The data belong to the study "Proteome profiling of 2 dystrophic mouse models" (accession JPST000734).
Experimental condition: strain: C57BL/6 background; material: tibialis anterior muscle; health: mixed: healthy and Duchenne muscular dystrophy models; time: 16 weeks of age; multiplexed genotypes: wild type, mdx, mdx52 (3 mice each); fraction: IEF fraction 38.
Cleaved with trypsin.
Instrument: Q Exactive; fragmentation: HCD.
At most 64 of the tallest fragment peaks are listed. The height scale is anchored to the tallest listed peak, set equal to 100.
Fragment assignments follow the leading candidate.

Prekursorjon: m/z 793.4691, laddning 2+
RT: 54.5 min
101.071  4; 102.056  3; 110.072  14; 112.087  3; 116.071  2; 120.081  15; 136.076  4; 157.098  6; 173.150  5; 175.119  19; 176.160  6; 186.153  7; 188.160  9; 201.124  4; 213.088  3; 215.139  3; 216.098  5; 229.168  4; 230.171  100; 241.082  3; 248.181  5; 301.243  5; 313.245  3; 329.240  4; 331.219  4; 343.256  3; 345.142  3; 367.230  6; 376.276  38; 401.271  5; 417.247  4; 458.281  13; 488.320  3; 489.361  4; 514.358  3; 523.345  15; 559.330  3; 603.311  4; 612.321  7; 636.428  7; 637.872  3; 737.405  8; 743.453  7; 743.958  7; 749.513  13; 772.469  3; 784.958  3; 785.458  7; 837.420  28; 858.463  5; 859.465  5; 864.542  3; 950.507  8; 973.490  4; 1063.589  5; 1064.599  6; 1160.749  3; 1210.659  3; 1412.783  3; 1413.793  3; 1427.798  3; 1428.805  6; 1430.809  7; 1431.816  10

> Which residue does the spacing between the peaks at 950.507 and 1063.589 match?
The separation is 113.082, consistent with leucine or isoleucine (L/I) at residue mass 113.084.

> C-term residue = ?
It is lysine (K).

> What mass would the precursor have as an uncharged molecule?
From (m/z − 1.00728) × 2 we get 1584.924 Da.

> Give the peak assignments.
376.276 = y(1) +K[TMT6plex], 523.345 = y(2) +F, 636.428 = y(3) +L, 749.513 = y(4) +L, 864.542 = y(5) +D, 458.281 = b(1) +[TMT6plex]-K[Succinyl], 559.330 = b(2) +T, 837.420 = b(4) +YD, 950.507 = b(5) +L, 1063.589 = b(6) +L, 1210.659 = b(7) +F, 784.958 = precursor-17^2, 120.081 = imm(F), 136.076 = imm(Y), 230.171 = cleaved tag, 1064.599 = b(6) 13C

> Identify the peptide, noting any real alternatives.
[TMT6plex]-K[Succinyl]TYDLLFK[TMT6plex], probability 90%

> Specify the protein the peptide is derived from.
Ras-related protein Rab-10 (Rab10, P61027), residues 4 to 11.

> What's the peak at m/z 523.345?
The identity of the m/z 523.345 peak is y(2): the last 2 residues (FK), charge 1+.

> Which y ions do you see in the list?
y1, y2, y3, y4 and y5.

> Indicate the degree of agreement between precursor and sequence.
The m/z should be 793.4657 in theory, so the error is +4.3 ppm.